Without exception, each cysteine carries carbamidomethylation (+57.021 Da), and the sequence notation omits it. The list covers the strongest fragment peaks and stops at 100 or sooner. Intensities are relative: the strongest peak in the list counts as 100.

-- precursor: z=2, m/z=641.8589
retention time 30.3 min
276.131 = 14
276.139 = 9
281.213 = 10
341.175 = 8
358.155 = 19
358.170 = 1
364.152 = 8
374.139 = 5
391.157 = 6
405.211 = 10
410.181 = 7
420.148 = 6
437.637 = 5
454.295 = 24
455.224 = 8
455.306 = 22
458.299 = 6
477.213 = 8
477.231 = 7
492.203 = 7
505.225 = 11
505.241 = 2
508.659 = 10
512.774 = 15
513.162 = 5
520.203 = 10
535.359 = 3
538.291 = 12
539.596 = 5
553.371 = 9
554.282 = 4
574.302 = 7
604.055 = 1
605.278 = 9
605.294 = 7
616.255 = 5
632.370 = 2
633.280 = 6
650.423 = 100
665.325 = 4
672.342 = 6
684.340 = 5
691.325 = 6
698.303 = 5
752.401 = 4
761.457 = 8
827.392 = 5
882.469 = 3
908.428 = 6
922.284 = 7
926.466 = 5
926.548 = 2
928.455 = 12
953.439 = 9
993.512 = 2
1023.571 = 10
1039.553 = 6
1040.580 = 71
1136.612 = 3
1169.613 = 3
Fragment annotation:
b3 358.16
y4 454.30
a4 477.23
b4 505.23
EDFQ internal 520.20
y5 553.37
a5 605.29
b5-NH3 616.26
b5 633.28
y6 650.42
y7-NH3 761.46
b8 926.47
y9-NH3 1023.57
b9 1039.55
y9 1040.58
b10 1136.61
y10 1169.61
Candidates:
1. IEDFQPVPLPK (confidence 99%)
Calculated mass: 1281.6969 Da | Share of listed intensity explained: 51% | Bonds covered: 10 of 10 | Stretches of unproven order: none

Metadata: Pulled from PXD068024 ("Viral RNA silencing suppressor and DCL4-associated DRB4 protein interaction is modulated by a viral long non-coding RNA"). This one is from Nicotiana benthamiana. Conditions of this sample: material: leaf; treatment: TurboID-EYFP-p14 (bait); extract: streptavidin enrichment of biotinylated proteins; dose: 200 µM biotin; time: 40 h post-infiltration plus 6 h biotin; method: timsTOF Pro 2, DDA. Proteolytic enzyme: trypsin.